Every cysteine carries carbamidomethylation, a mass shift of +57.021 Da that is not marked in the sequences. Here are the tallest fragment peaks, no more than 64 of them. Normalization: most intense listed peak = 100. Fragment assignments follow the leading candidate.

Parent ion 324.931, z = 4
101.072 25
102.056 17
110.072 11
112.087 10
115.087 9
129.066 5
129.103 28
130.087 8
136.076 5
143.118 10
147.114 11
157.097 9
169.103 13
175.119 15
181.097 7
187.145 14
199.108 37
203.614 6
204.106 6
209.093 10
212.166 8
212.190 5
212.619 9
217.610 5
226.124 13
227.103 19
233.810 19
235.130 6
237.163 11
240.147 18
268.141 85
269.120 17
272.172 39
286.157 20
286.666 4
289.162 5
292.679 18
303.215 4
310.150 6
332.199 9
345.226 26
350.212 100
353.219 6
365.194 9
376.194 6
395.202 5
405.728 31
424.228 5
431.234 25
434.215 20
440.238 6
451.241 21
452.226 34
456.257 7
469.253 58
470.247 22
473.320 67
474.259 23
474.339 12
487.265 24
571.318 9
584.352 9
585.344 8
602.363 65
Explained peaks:
mz,ion
350.212,y6(2+)
268.141,b2-H2O
473.320,y4
602.363,y5
469.253,internal RPSQ
199.108,internal PE-CO
452.226,b4-H2O
405.728,y7-NH3(2+)
129.103,y1-H2O
101.072,Imm-Q
233.810,y6(3+)
227.103,internal PE
292.679,y5-H2O(2+)
102.056,a1
147.114,y1
237.163,y4(2+)
112.087,Imm-R-NH3
209.093,internal PE-H2O
365.194,b3-H2O
584.352,y5-H2O
130.087,y1-NH3
456.257,internal EGLR
303.215,y2
Possible identities:
#1 ERPSQPEGLRK 0.99
Molecular formula: C54H93N19O18
Backbone bonds with an ion: 5 of 10
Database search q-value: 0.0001
Protein's organism: Homo sapiens
Neutral mass: 1295.695 Da
Residues the ladder does not order: E1-Q5, G8-L9

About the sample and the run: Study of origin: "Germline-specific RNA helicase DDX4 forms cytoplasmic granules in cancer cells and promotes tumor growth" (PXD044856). Material from Homo sapiens was analysed. Experimental condition: treatment: anti-DDX4 immunoprecipitation; extract: immunoprecipitate. The proteins underwent trypsin digestion. Acquired on LTQ Orbitrap Elite with HCD.